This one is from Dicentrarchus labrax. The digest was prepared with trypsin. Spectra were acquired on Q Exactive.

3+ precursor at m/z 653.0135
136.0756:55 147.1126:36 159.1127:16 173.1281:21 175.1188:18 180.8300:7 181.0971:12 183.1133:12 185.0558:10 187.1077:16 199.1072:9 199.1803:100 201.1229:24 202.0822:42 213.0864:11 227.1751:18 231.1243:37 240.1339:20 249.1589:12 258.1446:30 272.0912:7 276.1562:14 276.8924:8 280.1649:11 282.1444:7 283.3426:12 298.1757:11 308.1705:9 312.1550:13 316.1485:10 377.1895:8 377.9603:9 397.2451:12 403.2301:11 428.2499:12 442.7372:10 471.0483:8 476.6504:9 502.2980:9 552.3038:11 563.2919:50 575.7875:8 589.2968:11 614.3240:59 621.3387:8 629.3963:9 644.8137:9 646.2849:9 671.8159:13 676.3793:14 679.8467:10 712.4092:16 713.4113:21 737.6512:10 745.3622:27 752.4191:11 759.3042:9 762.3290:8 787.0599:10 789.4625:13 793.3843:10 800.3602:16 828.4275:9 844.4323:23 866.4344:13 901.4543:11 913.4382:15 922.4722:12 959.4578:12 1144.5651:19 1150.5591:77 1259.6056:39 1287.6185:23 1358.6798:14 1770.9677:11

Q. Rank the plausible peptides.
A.
* IISVEKHPDADSLYLEK (99%)

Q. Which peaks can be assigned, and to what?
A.
y1: 147.11
y2: 276.16
y4: 552.30
y6: 752.42
y10: 1150.56
y10²⁺: 575.79
y11: 1287.62
y16²⁺: 922.47
b2: 227.18
y2-H2O: 258.14
b7-H2O: 789.46
a2: 199.18
int SVE: 316.15
Y immonium: 136.08

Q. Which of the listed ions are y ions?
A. y1, y2, y4, y6, y10, y11 and y16.

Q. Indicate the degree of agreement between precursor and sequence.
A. Theoretical m/z = 653.0141, thus error = -0.9 ppm.

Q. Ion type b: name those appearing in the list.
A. b2.